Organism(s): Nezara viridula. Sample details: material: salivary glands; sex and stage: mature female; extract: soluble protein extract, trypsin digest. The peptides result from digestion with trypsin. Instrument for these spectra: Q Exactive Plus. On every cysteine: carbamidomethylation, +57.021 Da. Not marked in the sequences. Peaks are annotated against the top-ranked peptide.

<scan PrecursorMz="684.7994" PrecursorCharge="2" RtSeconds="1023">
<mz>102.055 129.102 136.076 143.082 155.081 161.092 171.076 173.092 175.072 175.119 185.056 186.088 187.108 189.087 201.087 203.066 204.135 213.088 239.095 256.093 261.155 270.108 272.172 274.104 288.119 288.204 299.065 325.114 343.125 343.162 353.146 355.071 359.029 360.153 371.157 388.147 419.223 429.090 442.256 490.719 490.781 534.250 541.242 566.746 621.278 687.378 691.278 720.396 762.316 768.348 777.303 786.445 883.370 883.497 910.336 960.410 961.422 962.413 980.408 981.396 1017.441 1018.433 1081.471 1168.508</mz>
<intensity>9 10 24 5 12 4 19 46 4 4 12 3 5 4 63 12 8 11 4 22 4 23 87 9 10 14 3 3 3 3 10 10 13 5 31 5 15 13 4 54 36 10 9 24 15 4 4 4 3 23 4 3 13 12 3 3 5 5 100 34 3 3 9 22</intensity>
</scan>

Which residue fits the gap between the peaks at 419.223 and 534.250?
The residue mass of aspartate (D) is 115.027, which matches the gap of 115.027.

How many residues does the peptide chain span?
It has 13 residues.

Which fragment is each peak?
- 204.135: y2 +GK
- 419.223: y4 +SQ
- 534.250: y5 +D
- 621.278: y6 +S
- 768.348: y7 +F
- 883.370: y8 +D
- 490.719: y9++ +P
- 1081.471: y10 +T
- 541.242: y10++
- 1168.508: y11 +S
- 201.087: b2 +AE
- 288.119: b3 +S
- 129.102: y1-H2O
- 187.108: y2-NH3
- 962.413: y9-H2O
- 270.108: b3-H2O
- 371.157: b4-H2O
- 173.092: a2
- 360.153: int PDF
- 388.147: int DSQG
- 102.055: imm(E)

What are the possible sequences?
AESTPDFSDSQGK 0.99